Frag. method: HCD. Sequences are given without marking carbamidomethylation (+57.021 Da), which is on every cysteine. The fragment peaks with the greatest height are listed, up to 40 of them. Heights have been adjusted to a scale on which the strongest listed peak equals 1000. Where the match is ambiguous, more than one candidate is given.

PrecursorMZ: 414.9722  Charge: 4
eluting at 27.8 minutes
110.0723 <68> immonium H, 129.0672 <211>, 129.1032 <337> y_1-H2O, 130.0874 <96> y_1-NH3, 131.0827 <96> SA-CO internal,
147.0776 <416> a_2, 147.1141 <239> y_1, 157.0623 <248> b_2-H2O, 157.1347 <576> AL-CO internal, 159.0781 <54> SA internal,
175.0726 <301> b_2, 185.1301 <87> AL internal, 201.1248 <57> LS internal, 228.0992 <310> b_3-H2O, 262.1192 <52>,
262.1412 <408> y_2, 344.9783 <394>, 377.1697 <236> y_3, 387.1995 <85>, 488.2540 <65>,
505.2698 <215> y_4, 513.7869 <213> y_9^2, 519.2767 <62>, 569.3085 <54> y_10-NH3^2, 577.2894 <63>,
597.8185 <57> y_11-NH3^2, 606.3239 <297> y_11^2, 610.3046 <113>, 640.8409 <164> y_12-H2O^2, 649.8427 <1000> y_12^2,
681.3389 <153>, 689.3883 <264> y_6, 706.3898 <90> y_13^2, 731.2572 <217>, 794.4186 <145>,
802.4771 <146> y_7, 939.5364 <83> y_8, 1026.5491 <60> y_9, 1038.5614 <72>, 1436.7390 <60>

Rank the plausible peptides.
SSALSGQSHLAIKDDK (prob. 0.99)

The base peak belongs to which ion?
m/z 649.8427 represents y_12^2, namely the last 12 residues (SGQSHLAIKDDK), charge 2+.